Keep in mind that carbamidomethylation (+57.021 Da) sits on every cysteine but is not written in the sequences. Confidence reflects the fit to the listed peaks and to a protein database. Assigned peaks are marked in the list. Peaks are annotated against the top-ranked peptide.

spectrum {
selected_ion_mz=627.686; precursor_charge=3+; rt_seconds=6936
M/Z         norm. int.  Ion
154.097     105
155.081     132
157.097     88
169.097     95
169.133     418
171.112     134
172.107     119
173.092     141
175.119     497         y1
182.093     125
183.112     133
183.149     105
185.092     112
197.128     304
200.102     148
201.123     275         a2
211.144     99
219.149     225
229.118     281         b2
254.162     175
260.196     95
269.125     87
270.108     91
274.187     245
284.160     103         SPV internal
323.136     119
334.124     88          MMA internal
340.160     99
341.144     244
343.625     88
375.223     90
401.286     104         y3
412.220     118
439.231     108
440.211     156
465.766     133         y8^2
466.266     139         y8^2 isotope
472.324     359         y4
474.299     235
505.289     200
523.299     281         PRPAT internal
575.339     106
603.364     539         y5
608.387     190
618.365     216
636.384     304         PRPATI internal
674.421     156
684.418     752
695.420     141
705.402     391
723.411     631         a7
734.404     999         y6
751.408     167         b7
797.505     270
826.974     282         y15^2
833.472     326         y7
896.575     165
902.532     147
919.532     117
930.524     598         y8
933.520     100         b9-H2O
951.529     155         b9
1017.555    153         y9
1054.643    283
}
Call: IDPRPATISPVMMALIR 0.99
Mods: none
Formula: C83H145N23O22S2
Calculated mass: 1880.0376 Da
Intensity explained: 46%
Bonds covered: 10 of 16
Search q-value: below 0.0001
Taxon: Ruegeria pomeroyi
Probable second peptide in the scan: QASAVIPLLWR (2+, m/z 627.37): b2 200.102, y5 684.418, y6 797.505, y7 896.575, y9 1054.643

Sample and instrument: The study covers Alteromonas macleodii and Ruegeria pomeroyi DSS-3. Conditions of this sample: strain: DSS-3; material: cells; medium: acetate. Proteins were cut into peptides with trypsin. Note that the instrument was Orbitrap Fusion.